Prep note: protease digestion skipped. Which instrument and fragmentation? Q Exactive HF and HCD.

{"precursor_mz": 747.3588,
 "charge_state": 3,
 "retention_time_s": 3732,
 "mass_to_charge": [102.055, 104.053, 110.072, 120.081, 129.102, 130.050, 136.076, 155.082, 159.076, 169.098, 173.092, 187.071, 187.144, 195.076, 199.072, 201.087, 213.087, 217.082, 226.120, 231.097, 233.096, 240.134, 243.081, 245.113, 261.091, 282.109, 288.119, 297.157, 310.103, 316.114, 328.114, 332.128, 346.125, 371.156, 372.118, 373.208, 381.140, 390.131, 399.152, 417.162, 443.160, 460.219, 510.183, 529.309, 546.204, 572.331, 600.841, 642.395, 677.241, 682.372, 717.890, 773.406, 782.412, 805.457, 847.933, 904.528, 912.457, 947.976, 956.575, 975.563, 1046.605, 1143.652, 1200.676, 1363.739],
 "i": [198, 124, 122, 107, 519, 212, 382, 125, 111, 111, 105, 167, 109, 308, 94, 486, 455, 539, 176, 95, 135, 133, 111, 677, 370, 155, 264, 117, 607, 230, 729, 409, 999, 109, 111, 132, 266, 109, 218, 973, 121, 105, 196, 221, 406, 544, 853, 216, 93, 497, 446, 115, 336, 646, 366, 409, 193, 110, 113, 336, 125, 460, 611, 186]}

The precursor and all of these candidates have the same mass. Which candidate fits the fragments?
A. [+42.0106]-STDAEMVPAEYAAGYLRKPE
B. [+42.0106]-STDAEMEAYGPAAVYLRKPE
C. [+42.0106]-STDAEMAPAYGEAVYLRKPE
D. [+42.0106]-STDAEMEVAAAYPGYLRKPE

Choice B, [+42.0106]-STDAEMEAYGPAAVYLRKPE. b and y ions matched to peaks: 15 for A, 25 for B, 17 for C and 16 for D.

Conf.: 99%
Peak assignments: 245.113 is y(2), 373.208 is y(3), 529.309 is y(4), 642.395 is y(5), 805.457 is y(6), 904.528 is y(7), 975.563 is y(8), 1046.605 is y(9), 1143.652 is y(10), 572.331 is y(10)²⁺, 1200.676 is y(11), 600.841 is y(11)²⁺, 1363.739 is y(12), 682.372 is y(12)²⁺, 717.890 is y(13)²⁺, 782.412 is y(14)²⁺, 847.933 is y(15)²⁺, 912.457 is y(16)²⁺, 947.976 is y(17)²⁺, 130.050 is b(1), 231.097 is b(2), 346.125 is b(3), 417.162 is b(4), 546.204 is b(5), 677.241 is b(6), 773.406 is y(14)-H2O²⁺, 213.087 is b(2)-H2O, 328.114 is b(3)-H2O, 399.152 is b(4)-H2O, 102.055 is a(1), 155.082 is internal-GP, 159.076 is internal-DA-CO, 169.098 is internal-PA, 173.092 is internal-AE-CO, 187.071 is internal-DA, 199.072 is internal-TD-H2O, 201.087 is internal-AE, 217.082 is internal-TD, 226.120 is internal-GPA, 233.096 is internal-EM-CO, 240.134 is internal-PAA, 243.081 is internal-EM-H2O, 261.091 is internal-EM, 288.119 is internal-TDA, 297.157 is internal-GPAA, 316.114 is internal-DAE, 332.128 is internal-AEM, 390.131 is internal-EME, 104.053 is imm M, 136.076 is imm Y